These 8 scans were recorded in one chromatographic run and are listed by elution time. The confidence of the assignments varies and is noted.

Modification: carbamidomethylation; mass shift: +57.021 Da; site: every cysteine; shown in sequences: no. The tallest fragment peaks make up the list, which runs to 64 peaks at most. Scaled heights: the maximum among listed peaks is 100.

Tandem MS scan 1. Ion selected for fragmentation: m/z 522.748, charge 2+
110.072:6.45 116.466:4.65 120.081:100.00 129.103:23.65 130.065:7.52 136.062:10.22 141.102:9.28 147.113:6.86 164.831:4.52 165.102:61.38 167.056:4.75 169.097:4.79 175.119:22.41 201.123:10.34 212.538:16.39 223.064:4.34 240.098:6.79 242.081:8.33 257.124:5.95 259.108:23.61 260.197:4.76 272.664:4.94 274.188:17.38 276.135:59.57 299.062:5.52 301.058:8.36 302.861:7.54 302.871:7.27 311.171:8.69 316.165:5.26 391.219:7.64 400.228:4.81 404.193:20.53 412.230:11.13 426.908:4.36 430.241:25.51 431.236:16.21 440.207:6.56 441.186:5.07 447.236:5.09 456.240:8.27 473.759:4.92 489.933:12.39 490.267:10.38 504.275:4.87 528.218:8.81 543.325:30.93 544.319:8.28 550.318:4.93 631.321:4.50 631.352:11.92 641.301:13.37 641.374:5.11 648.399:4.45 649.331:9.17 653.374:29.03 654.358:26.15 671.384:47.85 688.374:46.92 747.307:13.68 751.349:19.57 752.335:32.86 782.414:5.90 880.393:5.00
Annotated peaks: 120.08 (F immonium) | 276.14 (b2) | 671.38 (y6-H3PO4) | 752.34 (y6-NH3) | 543.33 (y5-H3PO4) | 430.24 (y4-H3PO4) | 259.11 (b2-NH3) | 175.12 (y1) | 404.19 (b3) | 751.35 (y6-H2O) | 274.19 (y2) | 641.30 (y5) | 201.12 (int. IS) | 528.22 (y4) | 440.21 (y7-H2O²⁺) | 257.12 (int. QQ) | 441.19 (y3) | 880.39 (y7-NH3) | 473.76 (parent-H3PO4²⁺) | 400.23 (y7-H3PO4²⁺)
Peptide candidates:
#1 FQQISS(+79.97)VR 0.90
#2 FQQIS(+79.97)SVR 0.05
Localization is not certain.

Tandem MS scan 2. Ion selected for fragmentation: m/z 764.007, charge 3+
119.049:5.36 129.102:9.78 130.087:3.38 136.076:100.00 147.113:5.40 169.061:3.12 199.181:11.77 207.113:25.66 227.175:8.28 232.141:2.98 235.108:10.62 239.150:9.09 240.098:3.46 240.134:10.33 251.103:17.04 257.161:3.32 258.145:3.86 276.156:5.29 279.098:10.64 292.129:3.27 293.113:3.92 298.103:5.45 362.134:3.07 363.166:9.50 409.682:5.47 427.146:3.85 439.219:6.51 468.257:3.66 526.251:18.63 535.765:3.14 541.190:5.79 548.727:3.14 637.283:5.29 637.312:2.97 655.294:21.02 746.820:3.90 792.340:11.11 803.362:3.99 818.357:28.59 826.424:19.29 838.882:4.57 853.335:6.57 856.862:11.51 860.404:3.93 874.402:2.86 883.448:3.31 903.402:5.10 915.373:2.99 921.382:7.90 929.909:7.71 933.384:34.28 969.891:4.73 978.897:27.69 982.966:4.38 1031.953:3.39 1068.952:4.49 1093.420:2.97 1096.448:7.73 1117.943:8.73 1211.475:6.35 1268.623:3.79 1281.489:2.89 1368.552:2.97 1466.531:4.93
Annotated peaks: 826.42 (y16²⁺) | 541.19 (b5-H3PO4) | 298.10 (b3-H3PO4) | 427.15 (b4-H3PO4) | 1268.62 (y12) | 883.45 (y17²⁺) | 535.77 (y10²⁺) | 169.06 (b2-H3PO4) | 232.14 (y2) | 874.40 (y8)
Peptide candidates:
#1 (+42.01)-S(+79.97)GEENPASKPTPVQDVQGDGR 0.90

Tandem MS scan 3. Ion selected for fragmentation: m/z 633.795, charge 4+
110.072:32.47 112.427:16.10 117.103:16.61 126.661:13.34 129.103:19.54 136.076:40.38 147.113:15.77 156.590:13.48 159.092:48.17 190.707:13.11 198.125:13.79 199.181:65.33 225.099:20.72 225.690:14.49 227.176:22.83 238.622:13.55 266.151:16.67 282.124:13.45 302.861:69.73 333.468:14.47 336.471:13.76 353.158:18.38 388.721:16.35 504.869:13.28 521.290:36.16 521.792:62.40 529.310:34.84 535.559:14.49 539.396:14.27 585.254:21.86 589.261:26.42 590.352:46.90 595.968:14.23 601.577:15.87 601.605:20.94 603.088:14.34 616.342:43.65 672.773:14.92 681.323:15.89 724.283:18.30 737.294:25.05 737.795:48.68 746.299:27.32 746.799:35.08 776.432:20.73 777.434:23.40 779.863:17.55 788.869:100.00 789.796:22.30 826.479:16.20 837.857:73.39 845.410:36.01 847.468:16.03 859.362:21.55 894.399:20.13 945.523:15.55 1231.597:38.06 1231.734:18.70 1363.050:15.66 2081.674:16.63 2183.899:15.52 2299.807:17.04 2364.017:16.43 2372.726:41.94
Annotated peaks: 159.09 (W immonium) | 590.35 (y6) | 521.29 (y10²⁺) | 746.80 (b13²⁺+i) | 110.07 (H immonium) | 746.30 (b13²⁺) | 737.29 (b13-H2O²⁺) | 776.43 (y7) | 225.10 (b2) | 129.10 (y1-H2O) | 353.16 (b3) | 266.15 (int. PPA) | 388.72 (y7²⁺) | 847.47 (y8) | 147.11 (y1) | 672.77 (b12-H2O²⁺)
Peptide candidates:
#1 HSQPS(+79.97)PEPHSPTEPPAWGSSIVK 0.80
#2 HSQPSPEPHS(+79.97)PTEPPAWGSSIVK 0.10
Localization is not certain.

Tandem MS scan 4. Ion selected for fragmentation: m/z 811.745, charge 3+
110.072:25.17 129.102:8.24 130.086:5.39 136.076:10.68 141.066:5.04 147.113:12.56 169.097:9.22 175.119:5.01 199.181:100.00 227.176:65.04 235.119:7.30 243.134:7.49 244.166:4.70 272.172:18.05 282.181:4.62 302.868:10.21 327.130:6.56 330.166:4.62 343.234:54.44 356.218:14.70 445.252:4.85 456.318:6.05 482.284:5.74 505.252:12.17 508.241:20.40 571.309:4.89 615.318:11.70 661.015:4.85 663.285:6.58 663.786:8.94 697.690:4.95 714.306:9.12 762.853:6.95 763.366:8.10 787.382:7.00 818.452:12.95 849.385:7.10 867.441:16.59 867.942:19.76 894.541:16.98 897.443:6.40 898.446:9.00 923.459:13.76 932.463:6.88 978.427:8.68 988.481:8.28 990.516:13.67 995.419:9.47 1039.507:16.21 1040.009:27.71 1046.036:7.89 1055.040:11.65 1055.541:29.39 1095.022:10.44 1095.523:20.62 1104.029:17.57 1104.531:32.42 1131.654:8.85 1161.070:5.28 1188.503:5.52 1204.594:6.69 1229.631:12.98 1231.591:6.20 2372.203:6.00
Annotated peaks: 199.18 (a2) | 227.18 (b2) | 343.23 (y3) | 1104.53 (y20²⁺+i) | 1040.01 (y19²⁺+i) | 110.07 (H immonium) | 1095.52 (y20-NH3²⁺) | 867.94 (y16²⁺+i) | 1104.03 (y20²⁺) | 894.54 (y8) | 867.44 (y16²⁺) | 1039.51 (y19²⁺) | 356.22 (b3) | 990.52 (y19-H3PO4²⁺) | 1229.63 (y11) | 818.45 (y16-H3PO4²⁺) | 147.11 (y1) | 505.25 (int. PAHAQ) | 615.32 (y11²⁺) | 1055.04 (y20-H3PO4²⁺) | 1095.02 (y20-H2O²⁺) | 169.10 (int. PA) | 1131.65 (y11-H3PO4) | 988.48 (b9-NH3) | 129.10 (y1-H2O) | 243.13 (int. LE) | 1204.59 (b11) | 456.32 (y4) | 482.28 (y9-H3PO4²⁺) | 130.09 (y1-NH3) | 571.31 (b5) | 330.17 (int. LES)
Peptide candidates:
#1 LLESQEPAHAQPAS(+79.97)PQNVLPVK 0.90

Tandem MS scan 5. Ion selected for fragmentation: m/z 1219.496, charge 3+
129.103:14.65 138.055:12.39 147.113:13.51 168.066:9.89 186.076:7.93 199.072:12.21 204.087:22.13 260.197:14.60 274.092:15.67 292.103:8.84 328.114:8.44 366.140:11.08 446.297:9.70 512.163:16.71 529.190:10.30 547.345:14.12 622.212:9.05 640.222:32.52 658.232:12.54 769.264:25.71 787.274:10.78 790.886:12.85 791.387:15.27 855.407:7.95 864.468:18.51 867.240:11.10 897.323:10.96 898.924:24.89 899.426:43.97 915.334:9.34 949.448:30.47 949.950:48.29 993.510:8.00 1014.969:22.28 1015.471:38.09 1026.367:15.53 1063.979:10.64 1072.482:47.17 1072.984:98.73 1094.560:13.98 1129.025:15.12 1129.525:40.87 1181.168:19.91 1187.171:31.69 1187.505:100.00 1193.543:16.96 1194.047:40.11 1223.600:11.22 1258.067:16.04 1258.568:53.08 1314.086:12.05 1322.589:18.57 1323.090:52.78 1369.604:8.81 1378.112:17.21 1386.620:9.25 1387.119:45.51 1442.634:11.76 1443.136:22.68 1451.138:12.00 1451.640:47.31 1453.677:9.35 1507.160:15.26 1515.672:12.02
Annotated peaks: 1072.98 (y19²⁺+i) | 1323.09 (y23²⁺+i) | 949.95 (y17²⁺+i) | 1072.48 (y19²⁺) | 899.43 (y16²⁺+i) | 1194.05 (y21²⁺+i) | 1015.47 (y18²⁺+i) | 949.45 (y17²⁺) | 898.92 (y16²⁺) | 1443.14 (y25-NH3²⁺+i) | 1014.97 (y18²⁺) | 1322.59 (y23²⁺) | 864.47 (y8) | 1378.11 (y24-NH3²⁺) | 1193.54 (y21²⁺) | 1258.07 (y22²⁺) | 791.39 (y14²⁺+i) | 1129.03 (y20²⁺) | 129.10 (y1-H2O) | 260.20 (y2) | 547.35 (y5) | 1094.56 (y10) | 147.11 (y1) | 790.89 (y14²⁺) | 658.23 (b6-H3PO4) | 199.07 (b2-H2O) | 1314.09 (y23-NH3²⁺) | 1451.14 (y25²⁺) | 1442.63 (y25-NH3²⁺) | 1223.60 (y11) | 867.24 (b7-H2O) | 787.27 (b7-H3PO4) | 446.30 (y4) | 915.33 (b8-H3PO4) | 1386.62 (y24²⁺) | 328.11 (b3-H2O) | 993.51 (y9) | 855.41 (y15²⁺)
Peptide candidates:
#1 ESES(+79.97)DQEQEEEIDMTSEKNDETESTETSVLK 0.55
#2 ES(+79.97)ESDQEQEEEIDMTSEKNDETESTETSVLK 0.45
Localization is not certain.

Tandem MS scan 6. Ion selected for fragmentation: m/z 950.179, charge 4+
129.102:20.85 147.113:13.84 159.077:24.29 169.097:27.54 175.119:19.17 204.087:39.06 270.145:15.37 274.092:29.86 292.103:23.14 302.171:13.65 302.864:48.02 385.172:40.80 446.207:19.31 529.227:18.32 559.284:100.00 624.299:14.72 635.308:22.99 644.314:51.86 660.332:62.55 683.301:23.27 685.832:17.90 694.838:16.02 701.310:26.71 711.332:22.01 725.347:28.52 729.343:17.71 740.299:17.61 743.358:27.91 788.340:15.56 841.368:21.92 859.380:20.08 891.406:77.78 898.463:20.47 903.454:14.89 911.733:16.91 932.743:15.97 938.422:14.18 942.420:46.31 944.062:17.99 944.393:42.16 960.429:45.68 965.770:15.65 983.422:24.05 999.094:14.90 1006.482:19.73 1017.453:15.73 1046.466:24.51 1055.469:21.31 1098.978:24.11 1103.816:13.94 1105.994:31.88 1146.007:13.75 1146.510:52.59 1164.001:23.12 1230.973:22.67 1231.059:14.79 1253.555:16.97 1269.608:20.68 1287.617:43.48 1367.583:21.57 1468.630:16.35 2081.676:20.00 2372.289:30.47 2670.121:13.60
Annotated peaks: 559.28 (y5) | 660.33 (y6) | 644.31 (y13²⁺) | 942.42 (b11-H2O) | 960.43 (b11) | 1287.62 (y13) | 385.17 (int. PATD) | 1105.99 (y22²⁺) | 169.10 (int. PA) | 701.31 (b8) | 1046.47 (y21-H2O²⁺) | 159.08 (b2) | 683.30 (b8-H2O) | 635.31 (y13-H2O²⁺) | 841.37 (b10-H2O) | 1055.47 (y21²⁺) | 1269.61 (y13-H2O) | 859.38 (b10) | 1006.48 (y21-H3PO4²⁺) | 175.12 (y1) | 529.23 (int. PATDGS) | 685.83 (y14-H3PO4²⁺) | 1468.63 (y14) | 788.34 (b9) | 270.15 (int. ATP) | 903.45 (y9)
Peptide candidates:
#1 SATPATDGSATPATDGSVTPATDGSIT(+79.97)PATDGSVTPATDR 0.55
#2 SATPATDGSATPATDGSVTPATDGSITPAT(+79.97)DGSVTPATDR 0.20
#3 SATPATDGSATPATDGSVTPATDGSITPATDGS(+79.97)VTPATDR 0.05
Localization is not certain.

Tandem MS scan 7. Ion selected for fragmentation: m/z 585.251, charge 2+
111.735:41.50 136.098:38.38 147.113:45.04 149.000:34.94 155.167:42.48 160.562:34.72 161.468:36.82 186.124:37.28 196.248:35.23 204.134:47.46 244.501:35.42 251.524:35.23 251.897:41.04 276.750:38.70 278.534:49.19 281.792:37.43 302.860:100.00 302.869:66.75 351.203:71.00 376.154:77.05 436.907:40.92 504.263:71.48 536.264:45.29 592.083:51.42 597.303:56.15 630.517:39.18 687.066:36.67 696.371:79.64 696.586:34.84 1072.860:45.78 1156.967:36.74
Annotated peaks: 696.37 (y6-H3PO4) | 376.15 (b3) | 351.20 (y3) | 597.30 (y5-H3PO4) | 204.13 (y2) | 536.26 (parent-H3PO4²⁺) | 147.11 (y1) | 186.12 (y2-H2O)
Peptide candidates:
#1 M(+15.99)DLVT(+79.97)YFGK 0.99

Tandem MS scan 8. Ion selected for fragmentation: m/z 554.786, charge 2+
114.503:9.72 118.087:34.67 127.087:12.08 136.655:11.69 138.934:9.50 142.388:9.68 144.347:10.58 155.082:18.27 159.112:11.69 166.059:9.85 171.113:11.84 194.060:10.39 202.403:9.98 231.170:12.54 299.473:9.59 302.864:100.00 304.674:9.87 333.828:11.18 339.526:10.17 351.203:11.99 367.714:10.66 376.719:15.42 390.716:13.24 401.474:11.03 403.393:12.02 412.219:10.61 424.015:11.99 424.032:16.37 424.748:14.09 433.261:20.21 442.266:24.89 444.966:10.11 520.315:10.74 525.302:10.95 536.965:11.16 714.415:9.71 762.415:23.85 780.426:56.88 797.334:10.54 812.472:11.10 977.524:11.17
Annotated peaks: 780.43 (b8-H3PO4) | 118.09 (y1) | 442.27 (y4-H3PO4) | 155.08 (b2) | 231.17 (y2) | 127.09 (a2) | 351.20 (b4-H2O)
Peptide candidates:
#1 GPTISLT(+79.97)QIV 0.65
#2 GPTIS(+79.97)LTQIV 0.15
#3 GPT(+79.97)ISLTQIV 0.05
Localization is not certain.

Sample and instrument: Taxonomy: Homo sapiens. Sample details: material: brain tissue, entorhinal cortex; clinical group: Alzheimer's disease (Braak stage III-IV); extract: Fe(III)-IMAC phosphopeptide enrichment. Cleavage enzyme: trypsin. Fragment spectra were generated by HCD and measured on Q Exactive HF.